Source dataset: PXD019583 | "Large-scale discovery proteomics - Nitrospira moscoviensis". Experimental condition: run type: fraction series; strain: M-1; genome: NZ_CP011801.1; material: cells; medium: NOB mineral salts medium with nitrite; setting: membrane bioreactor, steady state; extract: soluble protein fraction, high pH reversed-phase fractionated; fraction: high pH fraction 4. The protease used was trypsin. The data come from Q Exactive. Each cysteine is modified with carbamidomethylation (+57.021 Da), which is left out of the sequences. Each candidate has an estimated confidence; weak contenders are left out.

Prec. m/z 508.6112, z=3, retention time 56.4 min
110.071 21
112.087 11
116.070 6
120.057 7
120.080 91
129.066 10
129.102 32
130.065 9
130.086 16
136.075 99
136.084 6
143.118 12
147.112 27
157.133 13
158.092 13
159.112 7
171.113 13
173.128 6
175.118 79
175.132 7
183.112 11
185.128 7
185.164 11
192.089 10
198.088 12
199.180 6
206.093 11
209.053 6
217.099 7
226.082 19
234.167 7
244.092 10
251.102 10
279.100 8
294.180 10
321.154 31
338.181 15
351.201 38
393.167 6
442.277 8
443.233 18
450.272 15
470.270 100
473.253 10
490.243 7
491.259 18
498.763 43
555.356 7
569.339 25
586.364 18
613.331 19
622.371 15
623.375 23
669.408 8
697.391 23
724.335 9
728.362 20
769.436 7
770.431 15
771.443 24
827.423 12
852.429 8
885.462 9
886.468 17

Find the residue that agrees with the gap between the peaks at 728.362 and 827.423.
Subtraction gives 99.061, which matches the residue mass of valine (V) (99.068).

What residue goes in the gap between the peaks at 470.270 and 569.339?
Between the peaks lies a gap of 99.069, matching valine (V), for which the residue mass is 99.068.

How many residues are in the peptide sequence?
It contains 13 residues.

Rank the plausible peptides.
#1 RVVDVQVDYVGFK [very high, 99%]

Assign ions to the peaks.
112.087 (imm. R-NH3); 120.080 (b2-NH3++); 129.102 (y1-H2O); 130.086 (y1-NH3); 136.075 (imm. Y); 147.112 (y1); 294.180 (y2); 351.201 (y3); 442.277 (a4); 450.272 (y4); 470.270 (b4); 569.339 (b5); 613.331 (y5); 697.391 (b6); 728.362 (y6); 827.423 (y7)

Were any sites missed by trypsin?
After R1; 1 in total.

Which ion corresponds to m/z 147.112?
For m/z 147.112, the assignment is y1: the last residue (K), charge 1+.